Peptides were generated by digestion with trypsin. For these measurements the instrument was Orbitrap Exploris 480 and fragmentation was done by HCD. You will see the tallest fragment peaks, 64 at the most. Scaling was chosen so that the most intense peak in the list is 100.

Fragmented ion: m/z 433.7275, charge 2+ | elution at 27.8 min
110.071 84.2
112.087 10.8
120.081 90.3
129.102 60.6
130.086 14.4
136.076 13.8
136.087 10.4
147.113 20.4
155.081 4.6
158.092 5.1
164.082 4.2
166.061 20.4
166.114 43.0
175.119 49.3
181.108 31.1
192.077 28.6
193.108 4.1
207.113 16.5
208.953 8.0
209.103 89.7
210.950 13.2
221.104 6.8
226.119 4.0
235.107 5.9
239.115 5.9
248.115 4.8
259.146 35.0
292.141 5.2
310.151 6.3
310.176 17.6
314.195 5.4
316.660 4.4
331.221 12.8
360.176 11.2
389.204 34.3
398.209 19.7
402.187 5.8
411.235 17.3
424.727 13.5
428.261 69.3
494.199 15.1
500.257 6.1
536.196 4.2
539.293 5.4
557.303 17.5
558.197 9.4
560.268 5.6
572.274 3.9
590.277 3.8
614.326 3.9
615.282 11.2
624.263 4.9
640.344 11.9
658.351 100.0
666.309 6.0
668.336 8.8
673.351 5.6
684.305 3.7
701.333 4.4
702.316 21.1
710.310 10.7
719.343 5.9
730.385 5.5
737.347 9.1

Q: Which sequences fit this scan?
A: AHTEPGVR 99%

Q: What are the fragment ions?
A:
H immonium 110.071
R-NH3 immonium 112.087
PG internal 155.081
y1-NH3 158.092
y1 175.119
a2 181.108
b2 209.103
HT-H2O internal 221.104
HT internal 239.115
b3-H2O 292.141
b3 310.151
y7-H2O^2+ 389.204
y7^2+ 398.209
y4-NH3 411.235
y4 428.261
y5-H2O 539.293
y5 557.303
y6-H2O 640.344
y6 658.351